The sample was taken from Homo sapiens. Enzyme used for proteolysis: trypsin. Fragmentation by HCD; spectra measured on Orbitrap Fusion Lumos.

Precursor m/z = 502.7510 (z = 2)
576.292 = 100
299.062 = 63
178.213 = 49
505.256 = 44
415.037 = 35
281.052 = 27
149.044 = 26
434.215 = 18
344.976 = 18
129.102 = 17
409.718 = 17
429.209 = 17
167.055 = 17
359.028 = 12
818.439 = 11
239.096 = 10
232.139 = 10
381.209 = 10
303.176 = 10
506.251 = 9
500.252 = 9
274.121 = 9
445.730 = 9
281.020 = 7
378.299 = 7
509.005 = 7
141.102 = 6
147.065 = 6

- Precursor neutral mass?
  1003.487 Da, found by subtracting 1.00728 from the m/z and multiplying the difference by 2.

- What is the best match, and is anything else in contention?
  - DAK(gg)AAMAGR: almost certain, 99%

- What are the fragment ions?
  232.139 = y2, 274.121 = int AAM, 303.176 = y3, 409.718 = y7^2+, 429.209 = b3, 434.215 = y4, 500.252 = b4, 505.256 = y5, 576.292 = y6, 818.439 = y7

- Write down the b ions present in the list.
  b3 and b4.